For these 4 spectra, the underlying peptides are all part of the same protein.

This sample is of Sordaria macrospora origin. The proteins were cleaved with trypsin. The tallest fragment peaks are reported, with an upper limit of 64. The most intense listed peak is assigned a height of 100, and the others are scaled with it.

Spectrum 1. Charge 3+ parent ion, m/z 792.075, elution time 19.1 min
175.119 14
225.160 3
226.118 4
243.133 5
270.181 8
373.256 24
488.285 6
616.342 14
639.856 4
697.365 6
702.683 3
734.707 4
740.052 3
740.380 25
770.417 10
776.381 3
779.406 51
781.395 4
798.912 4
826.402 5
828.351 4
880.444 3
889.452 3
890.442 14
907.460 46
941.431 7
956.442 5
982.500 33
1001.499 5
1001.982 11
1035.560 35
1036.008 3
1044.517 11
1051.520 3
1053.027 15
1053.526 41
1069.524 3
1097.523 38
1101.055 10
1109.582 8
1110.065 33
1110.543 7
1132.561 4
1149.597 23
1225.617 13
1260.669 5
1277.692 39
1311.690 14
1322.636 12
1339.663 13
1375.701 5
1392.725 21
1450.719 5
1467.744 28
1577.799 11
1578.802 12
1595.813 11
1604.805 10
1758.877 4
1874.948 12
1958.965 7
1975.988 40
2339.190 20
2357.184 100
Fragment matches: 175.119 y1 | 243.133 IE internal | 270.181 b3 | 373.256 y3 | 488.285 y4 | 616.342 y5 | 770.417 b7 | 779.406 y6 | 889.452 y7-H2O | 890.442 y7-NH3 | 907.460 y7 | 982.500 b9 | 1035.560 y8 | 1044.517 y17-NH3(2+) | 1053.027 y17(2+) | 1069.524 a10 | 1097.523 b10 | 1101.055 y18-NH3(2+) | 1149.597 y9 | 1225.617 b11 | 1260.669 y10-NH3 | 1277.692 y10 | 1322.636 b12-NH3 | 1339.663 b12 | 1375.701 y11-NH3 | 1392.725 y11 | 1450.719 b13-NH3 | 1467.744 b13 | 1577.799 b14-H2O | 1578.802 b14-NH3 | 1595.813 b14 | 1604.805 y13 | 1758.877 b15 | 1874.948 y15 | 1958.965 y16-NH3 | 1975.988 y16
Best candidate: GVIETNRPDDKNKQYQDVVR
Assignment confidence: firm

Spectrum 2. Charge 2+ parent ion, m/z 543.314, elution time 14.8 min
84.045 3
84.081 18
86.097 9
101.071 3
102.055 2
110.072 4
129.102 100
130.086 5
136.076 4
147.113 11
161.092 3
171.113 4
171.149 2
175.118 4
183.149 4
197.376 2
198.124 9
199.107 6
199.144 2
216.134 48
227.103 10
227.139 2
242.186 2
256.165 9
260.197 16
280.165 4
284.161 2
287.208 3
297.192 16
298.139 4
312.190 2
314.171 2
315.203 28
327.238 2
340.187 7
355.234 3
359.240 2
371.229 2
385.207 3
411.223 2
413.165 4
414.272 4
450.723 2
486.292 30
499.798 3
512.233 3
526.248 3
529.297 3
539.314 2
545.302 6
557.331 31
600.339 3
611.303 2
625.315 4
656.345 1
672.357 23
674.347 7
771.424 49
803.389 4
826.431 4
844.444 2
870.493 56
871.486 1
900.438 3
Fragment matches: 84.045 imm. E-H2O | 84.081 imm. K-NH3 | 86.097 imm. L/I | 102.055 imm. E | 129.102 y1-H2O | 130.086 y1-NH3 | 147.113 y1 | 171.149 VV-CO internal | 198.124 b2-H2O | 199.107 b2-NH3 | 199.144 VV internal | 216.134 b2 | 227.103 PE internal | 242.186 y2-H2O | 260.197 y2 | 287.208 a3 | 297.192 b3-H2O | 298.139 APE internal | 314.171 VVD internal | 315.203 b3 | 327.238 KVV internal | 340.187 PEI internal | 371.229 y3-H2O | 385.207 VVDA internal | 411.223 APEI internal | 413.165 DAPE internal | 414.272 b4 | 486.292 y4 | 499.798 y9(2+) | 529.297 b5 | 539.314 y5-H2O | 557.331 y5 | 600.339 b6 | 672.357 y6 | 771.424 y7 | 826.431 b8 | 870.493 y8
Best candidate: SKVVDAPEIK
Assignment confidence: firm
Probable second peptide in the scan: TSQKPVSPEEGEALR [z=3] - 175.118 y1 | 359.240 y3 | 545.302 y5 | 674.347 y6 | 803.389 y7 | 900.438 y8

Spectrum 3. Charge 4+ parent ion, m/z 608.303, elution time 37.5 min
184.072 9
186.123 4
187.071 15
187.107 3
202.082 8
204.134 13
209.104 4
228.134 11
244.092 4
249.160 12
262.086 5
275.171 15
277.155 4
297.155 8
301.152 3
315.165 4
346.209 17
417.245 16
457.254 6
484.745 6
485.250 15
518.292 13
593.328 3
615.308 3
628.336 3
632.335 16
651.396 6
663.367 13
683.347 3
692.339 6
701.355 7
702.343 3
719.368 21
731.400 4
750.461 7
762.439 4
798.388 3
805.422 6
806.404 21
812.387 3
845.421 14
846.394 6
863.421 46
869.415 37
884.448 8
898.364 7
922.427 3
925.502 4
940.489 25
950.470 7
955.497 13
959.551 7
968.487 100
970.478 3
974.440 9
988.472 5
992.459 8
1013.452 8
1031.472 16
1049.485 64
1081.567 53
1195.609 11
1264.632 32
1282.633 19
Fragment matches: 184.072 NS-H2O internal | 186.123 y2-H2O | 187.071 EG internal | 187.107 y2-NH3 | 202.082 NS internal | 204.134 y2 | 209.104 AH internal | 228.134 LN internal | 244.092 GEG internal | 249.160 a2 | 275.171 y3 | 277.155 b2 | 297.155 LNS-H2O internal | 301.152 NSV internal | 315.165 LNS internal | 346.209 y4 | 417.245 y5 | 457.254 a4 | 484.745 b9(2+) | 485.250 b4 | 518.292 y6 | 615.308 y7-NH3 | 632.335 y7 | 683.347 b6 | 701.355 y8-H2O | 702.343 y8-NH3 | 719.368 y8 | 806.404 y9 | 812.387 b7 | 846.394 y10-NH3 | 863.421 y10 | 869.415 b8 | 940.489 a9 | 950.470 b9-H2O | 968.487 b9 | 992.459 y11 | 1031.472 y12-H2O | 1049.485 y12 | 1081.567 b10 | 1195.609 b11 | 1264.632 b12-H2O | 1282.633 b12
Best candidate: YLAHPTEGVLNSVGEGSSNTAAAGK
Assignment confidence: firm
Probable second peptide in the scan: RINGPLVVDC(cam)ANGVGGPK [z=3] - 628.336 y7 | 651.396 b6 | 750.461 b7 | 974.440 y10

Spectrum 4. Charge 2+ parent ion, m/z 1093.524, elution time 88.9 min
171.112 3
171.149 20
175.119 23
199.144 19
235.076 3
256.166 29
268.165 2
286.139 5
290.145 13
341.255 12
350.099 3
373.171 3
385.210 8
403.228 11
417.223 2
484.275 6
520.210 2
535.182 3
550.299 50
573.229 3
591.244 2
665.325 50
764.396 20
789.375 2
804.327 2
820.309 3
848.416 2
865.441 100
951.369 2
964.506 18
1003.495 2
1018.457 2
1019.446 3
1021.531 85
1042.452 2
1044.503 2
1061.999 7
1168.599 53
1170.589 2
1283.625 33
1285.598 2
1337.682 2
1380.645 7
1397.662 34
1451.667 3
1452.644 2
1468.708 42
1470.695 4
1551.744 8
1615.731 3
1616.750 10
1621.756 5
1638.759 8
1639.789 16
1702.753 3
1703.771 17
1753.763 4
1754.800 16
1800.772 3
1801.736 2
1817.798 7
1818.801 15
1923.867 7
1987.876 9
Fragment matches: 171.112 GL internal | 171.149 a2 | 175.119 y1 | 199.144 b2 | 235.076 SM(ox) internal | 256.166 b3 | 286.139 GLD internal | 290.145 y2 | 350.099 DSM(ox) internal | 373.171 GLDS internal | 385.210 VGLD internal | 403.228 y3 | 484.275 b5 | 550.299 y4 | 665.325 y5 | 764.396 y6 | 789.375 b8 | 848.416 y7-NH3 | 865.441 y7 | 964.506 y8 | 1018.457 b10 | 1021.531 y9 | 1168.599 y10 | 1283.625 y11 | 1380.645 y12-NH3 | 1397.662 y12 | 1451.667 y13-NH3 | 1468.708 y13 | 1551.744 y14-CH4SO | 1615.731 y14 | 1702.753 y15 | 1800.772 y16-NH3 | 1817.798 y16
Best candidate: VVGLDSM(ox)ANDFGVTVDFLDR
Assignment confidence: firm

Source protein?
PCI domain-containing protein (SMACR_06143, A0A8S8ZEF2).

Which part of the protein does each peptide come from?
YLAHPTEGVLNSVGEGSSNTAAAGK (54-78), SKVVDAPEIK (276-285), VVGLDSMANDFGVTVDFLDR (408-427), GVIETNRPDDKNKQYQDVVR (449-468).

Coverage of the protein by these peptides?
75 out of 492 residues (15%).